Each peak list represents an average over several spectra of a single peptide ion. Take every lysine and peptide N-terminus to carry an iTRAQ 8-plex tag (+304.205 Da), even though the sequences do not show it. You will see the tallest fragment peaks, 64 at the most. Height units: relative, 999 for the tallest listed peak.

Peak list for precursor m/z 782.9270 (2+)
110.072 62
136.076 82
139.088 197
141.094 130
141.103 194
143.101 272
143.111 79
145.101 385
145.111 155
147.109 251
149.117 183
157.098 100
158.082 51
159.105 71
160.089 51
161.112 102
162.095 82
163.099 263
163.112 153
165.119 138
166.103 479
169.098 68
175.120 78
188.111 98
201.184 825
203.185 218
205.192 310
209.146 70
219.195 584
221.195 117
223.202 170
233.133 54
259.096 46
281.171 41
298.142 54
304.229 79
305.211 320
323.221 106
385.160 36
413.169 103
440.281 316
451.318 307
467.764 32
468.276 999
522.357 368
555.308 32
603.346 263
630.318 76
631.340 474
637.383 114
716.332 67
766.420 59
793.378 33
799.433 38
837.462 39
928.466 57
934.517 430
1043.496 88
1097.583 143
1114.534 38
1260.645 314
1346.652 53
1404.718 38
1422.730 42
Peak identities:
y1 +K	451.318
y2 +A	522.357
y3 +D	637.383
y4 +E	766.420
y5 +A	837.462
y6 +P	934.517
y6^2	467.764
y7 +Y	1097.583
b1 +Y	468.276
b2 +Y	631.340
b4 +PA	799.433
b5 +E	928.466
b6 +D	1043.496
b7 +A	1114.534
a1	440.281
a2	603.346
internal PAE	298.142
internal PAED	413.169
imm. Y	136.076
whole tag	305.211
Candidates: {"YYPAEDAK": "firm"}
Monoisotopic mass: 1563.8394 Da | Explained intensity: 38% | Backbone bonds with an ion: 7 of 7 | Species: Escherichia coli

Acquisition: The sample under study is from Escherichia coli. Ion dissociation was performed by HCD.